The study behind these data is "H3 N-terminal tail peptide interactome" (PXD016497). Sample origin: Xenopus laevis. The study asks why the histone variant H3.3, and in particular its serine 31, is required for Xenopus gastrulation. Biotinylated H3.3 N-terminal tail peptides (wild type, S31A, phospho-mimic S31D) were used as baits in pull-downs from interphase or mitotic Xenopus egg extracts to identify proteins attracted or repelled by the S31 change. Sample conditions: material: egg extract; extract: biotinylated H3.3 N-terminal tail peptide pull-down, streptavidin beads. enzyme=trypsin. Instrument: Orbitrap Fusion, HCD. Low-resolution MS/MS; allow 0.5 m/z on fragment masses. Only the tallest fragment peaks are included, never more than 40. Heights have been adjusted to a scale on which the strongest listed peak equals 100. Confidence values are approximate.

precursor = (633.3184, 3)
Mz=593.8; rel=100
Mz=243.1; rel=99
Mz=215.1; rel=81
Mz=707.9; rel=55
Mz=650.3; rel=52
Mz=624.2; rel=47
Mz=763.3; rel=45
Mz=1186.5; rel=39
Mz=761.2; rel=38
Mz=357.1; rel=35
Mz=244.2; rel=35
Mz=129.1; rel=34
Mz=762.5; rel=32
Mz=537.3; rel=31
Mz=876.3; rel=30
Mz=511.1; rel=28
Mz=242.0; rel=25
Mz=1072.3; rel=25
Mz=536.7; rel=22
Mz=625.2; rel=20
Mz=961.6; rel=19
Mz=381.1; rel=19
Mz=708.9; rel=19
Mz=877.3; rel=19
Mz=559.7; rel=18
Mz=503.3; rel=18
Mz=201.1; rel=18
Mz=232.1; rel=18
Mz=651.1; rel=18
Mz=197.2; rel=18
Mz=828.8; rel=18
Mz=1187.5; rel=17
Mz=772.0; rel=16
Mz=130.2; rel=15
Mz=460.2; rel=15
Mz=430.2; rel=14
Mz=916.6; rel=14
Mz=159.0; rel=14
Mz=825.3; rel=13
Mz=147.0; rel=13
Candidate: LELQDIGGPVDHGTAYGR - 0.99
Molecular formula: C82H128N24O28
Theoretical neutral mass: 1896.9330 Da
Precursor error: +0.2 ppm
Bond coverage: 10 of 17
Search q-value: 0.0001
Observed mass: 1896.933 Da
What each peak is:
mz,ion
593.8,y12^2
243.1,b2
215.1,a2
707.9,y14^2
650.3,y13^2
624.2,y6
1186.5,y12
761.2,y7
876.3,y8
1072.3,y10
536.7,y10^2
625.2,y6 M+1
381.1,y7^2
877.3,y8 M+1
232.1,y2
828.8,y16^2
1187.5,y12 M+1
772.0,y15^2
825.3,b16-NH3^2 or b16-H2O^2